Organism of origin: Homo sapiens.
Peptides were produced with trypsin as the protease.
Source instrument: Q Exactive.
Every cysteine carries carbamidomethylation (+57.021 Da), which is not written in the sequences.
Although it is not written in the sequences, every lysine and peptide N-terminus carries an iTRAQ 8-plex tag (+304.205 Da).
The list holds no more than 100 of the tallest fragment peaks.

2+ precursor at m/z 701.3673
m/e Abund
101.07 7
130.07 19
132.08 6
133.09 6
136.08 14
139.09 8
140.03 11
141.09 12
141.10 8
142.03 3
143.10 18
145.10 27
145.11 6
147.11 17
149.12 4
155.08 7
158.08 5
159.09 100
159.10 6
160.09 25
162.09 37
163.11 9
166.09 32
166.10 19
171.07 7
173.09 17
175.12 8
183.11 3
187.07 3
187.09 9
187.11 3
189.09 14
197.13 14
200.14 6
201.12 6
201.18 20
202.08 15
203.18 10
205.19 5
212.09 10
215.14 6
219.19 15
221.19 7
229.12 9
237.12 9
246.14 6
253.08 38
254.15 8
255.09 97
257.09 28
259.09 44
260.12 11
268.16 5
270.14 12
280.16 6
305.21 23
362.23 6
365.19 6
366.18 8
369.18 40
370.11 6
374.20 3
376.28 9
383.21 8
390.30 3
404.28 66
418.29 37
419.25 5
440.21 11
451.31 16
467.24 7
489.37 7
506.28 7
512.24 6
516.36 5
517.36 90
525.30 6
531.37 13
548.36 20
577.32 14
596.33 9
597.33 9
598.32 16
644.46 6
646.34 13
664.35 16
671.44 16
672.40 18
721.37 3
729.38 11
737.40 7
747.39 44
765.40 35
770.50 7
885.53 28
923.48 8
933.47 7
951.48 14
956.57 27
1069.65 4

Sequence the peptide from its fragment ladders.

Precursor neutral mass is 1400.720 Da (m/z 701.3673, charge state 2+).

b ladder as read from the N-terminus, with a proton (1.007) as the base:
b1 362.23: +361.22 = G with the terminal +304.21
b2 419.25: +57.02 = G
b3 506.28: +87.03 = S
b4 577.32: +71.04 = A
b5 664.35: +87.03 = S
b6 765.40: +101.05 = T
b7 951.48: +186.08 = W
MH+ - H2O - last b ion: 432.24 = a gap of unknown composition

From these steps alone: GGSASTW[gap 432.24].

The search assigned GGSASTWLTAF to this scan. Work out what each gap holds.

LTAF accounts for the 432.24 gap (calc. 432.237).
Peptide mass: 1400.724 Da (calculated).

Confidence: very high
Peak assignments:
ion	m/z
y(1)	166.09
y(2)	237.12
b(1)	362.23
b(2)	419.25
b(3)	506.28
b(4)	577.32
b(5)	664.35
b(6)	765.40
b(7)	951.48
b(5)-H2O	646.34
b(6)-H2O	747.39
b(7)-H2O	933.47
a(6)	737.40
a(7)	923.48
Imm-W	159.09
intact tag	305.21